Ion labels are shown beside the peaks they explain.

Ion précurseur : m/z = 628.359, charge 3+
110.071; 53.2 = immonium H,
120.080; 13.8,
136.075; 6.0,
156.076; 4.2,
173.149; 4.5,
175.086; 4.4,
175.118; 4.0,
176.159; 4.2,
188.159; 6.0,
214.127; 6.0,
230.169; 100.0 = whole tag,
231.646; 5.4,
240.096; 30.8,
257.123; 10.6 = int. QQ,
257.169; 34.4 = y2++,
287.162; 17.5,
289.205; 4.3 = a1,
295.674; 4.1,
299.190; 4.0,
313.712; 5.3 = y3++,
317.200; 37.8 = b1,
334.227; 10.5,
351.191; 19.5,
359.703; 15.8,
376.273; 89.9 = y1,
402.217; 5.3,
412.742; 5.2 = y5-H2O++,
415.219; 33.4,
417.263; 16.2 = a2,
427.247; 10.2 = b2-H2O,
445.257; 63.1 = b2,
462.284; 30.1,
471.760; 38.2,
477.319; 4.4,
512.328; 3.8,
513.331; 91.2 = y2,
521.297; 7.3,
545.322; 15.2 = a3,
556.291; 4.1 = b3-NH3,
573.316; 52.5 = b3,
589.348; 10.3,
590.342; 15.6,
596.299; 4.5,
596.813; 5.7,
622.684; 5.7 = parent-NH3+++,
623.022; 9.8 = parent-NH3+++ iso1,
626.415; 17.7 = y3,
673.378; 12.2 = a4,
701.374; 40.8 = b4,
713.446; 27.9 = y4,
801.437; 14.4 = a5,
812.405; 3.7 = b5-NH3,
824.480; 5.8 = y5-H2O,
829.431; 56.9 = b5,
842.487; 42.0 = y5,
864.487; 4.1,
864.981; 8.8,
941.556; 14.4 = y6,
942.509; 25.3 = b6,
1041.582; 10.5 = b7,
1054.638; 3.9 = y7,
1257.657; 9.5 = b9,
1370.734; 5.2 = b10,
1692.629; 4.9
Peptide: [TMT6plex]-SQQQQLVESLHK[TMT6plex] (0.99)
Modifications: a TMT 6/10/11-plex tag on the N-terminus and a TMT 6/10/11-plex tag on K12
Chemical formula: C76[13C]8H141N21[15N]2O25
Theoretical neutral mass: 1882.0678 Da
Explained intensity: 73%

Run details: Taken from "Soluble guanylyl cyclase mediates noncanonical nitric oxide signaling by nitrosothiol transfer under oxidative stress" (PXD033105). The study's record names Mus musculus and Rattus norvegicus. Protein cleavage by trypsin. Note that the instrument was Q Exactive HF.